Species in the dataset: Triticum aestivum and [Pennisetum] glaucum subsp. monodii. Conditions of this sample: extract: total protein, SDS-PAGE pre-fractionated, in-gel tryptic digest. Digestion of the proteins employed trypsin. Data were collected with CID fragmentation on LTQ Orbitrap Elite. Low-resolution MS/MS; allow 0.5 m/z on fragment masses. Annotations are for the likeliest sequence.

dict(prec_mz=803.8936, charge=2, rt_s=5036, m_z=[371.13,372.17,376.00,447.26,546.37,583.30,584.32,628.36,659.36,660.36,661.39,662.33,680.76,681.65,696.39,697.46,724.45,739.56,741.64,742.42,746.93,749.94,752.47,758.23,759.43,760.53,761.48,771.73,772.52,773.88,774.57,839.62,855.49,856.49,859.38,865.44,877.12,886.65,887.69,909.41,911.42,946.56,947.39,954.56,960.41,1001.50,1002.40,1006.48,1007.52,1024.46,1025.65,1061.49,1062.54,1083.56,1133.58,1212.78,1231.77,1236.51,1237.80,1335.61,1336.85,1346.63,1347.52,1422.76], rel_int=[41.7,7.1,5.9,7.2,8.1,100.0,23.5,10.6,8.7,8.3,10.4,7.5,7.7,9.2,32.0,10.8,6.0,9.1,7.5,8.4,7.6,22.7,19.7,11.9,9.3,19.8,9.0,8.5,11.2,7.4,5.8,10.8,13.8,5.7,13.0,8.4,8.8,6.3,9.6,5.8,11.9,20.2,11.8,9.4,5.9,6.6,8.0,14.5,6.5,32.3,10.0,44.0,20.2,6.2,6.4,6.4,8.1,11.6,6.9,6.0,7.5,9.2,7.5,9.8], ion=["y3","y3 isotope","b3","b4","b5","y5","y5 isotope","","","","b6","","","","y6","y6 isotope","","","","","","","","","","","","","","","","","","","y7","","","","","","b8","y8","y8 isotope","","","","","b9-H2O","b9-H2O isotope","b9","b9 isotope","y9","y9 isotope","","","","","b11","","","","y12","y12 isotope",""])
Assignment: LM(+15.99)DAVDSYIPDPVR
Probability: 0.99
Modifications: oxidation on M2
Elemental formula: C70H111N17O24S
Calculated mass: 1605.7709 Da
Precursor mass error: +1.1 ppm
Cleavages seen: 9 of 13
Residues the ladder does not order: L1-M2, P10-D11, P12-R14